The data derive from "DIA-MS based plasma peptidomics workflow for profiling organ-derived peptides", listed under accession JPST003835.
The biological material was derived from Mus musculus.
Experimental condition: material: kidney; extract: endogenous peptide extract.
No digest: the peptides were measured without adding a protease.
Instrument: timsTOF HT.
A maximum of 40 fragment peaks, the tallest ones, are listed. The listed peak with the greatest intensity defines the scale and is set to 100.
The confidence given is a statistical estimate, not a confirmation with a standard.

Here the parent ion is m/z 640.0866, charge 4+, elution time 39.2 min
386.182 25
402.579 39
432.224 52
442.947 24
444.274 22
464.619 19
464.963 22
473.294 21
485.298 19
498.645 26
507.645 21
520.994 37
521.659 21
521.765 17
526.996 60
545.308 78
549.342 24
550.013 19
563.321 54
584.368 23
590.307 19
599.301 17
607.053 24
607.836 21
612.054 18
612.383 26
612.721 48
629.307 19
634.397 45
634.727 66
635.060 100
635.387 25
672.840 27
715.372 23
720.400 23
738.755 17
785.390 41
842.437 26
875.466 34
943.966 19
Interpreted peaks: 545.308 is y4, 432.224 is y3, 785.390 is b13++, 875.466 is y7, 672.840 is b10++, 386.182 is internal-THF, 715.372 is b5, 590.307 is b9-H2O++, 521.765 is b8-H2O++, 599.301 is b9++
Matches:
1. WLRMQIMTHFPGAISDKIYIH (confidence 90%)
Mods: none; Backbone bonds with an ion: 7 of 20; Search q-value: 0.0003; Residues the ladder does not order: W1-Q5, I6-H9, P11-A13, S15-K17, Y19-H21